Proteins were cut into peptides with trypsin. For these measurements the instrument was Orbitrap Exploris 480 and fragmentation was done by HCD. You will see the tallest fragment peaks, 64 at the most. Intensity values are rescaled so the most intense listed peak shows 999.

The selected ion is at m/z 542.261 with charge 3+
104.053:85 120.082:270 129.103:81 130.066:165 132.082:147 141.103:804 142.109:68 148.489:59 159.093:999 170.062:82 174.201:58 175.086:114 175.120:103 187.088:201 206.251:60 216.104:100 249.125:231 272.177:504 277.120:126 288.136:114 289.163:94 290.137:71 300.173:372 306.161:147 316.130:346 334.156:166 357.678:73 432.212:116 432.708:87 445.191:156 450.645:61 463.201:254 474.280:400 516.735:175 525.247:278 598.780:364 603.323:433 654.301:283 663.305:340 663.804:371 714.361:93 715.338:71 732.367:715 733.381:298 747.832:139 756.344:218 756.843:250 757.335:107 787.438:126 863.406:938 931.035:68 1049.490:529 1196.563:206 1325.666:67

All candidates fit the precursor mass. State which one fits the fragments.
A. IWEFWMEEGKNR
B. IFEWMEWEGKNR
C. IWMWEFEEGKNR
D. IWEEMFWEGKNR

Option A. Matching the b and y ions to the spectrum gives 14 for A, 7 for B, 8 for C and 9 for D.

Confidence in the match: 0.99
Assignments:
175.120 y1
289.163 y2
474.280 y4
603.323 y5
732.367 y6
863.406 y7
432.212 y7^2
1049.490 y8
525.247 y8^2
1196.563 y9
598.780 y9^2
663.305 y10^2
756.344 y11^2
300.173 b2
714.361 y6-H2O
715.338 y6-NH3
357.678 y6-H2O^2
516.735 y8-NH3^2
654.301 y10-H2O^2
747.832 y11-NH3^2
272.177 a2
249.125 internal EF-CO
277.120 internal EF
288.136 internal WE-CO
306.161 internal FW-CO
316.130 internal WE
334.156 internal FW
445.191 internal WEF-H2O
463.201 internal WEF
104.053 imm. M
120.082 imm. F
159.093 imm. W
663.804 y10^2 13C
756.843 y11^2 13C